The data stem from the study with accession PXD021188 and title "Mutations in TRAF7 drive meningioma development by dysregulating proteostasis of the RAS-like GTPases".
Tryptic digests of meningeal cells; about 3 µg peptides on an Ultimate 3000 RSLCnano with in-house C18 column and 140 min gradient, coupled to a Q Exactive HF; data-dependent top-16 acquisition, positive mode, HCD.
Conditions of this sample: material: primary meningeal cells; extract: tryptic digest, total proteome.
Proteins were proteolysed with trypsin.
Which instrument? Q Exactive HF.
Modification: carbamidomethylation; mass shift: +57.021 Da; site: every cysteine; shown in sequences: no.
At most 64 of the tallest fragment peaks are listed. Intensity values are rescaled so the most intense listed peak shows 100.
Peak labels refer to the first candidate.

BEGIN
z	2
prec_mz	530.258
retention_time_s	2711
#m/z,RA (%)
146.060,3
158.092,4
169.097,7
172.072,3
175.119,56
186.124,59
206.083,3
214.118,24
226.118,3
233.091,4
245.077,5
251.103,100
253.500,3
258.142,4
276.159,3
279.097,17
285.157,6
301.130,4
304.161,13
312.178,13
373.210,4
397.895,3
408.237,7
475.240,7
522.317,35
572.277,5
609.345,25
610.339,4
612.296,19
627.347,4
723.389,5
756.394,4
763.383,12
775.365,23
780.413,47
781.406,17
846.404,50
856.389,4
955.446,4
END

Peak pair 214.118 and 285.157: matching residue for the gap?
Gap of 71.039 observed, consistent with residue mass 71.037 for alanine (A).

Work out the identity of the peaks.
175.119  y1
475.240  y3
612.296  y4
775.365  y5
846.404  y6
214.118  b2
285.157  b3
158.092  y1-NH3
186.124  a2
301.130  YH internal

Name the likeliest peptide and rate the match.
NVAYHNWR
Certainty: strong, 90%
Further peaks fit a co-eluting peptide: DYGNSPLHR (2+), giving b2 279.097, y2 312.178, y4 522.317, y5 609.345, y6 723.389, y7 780.413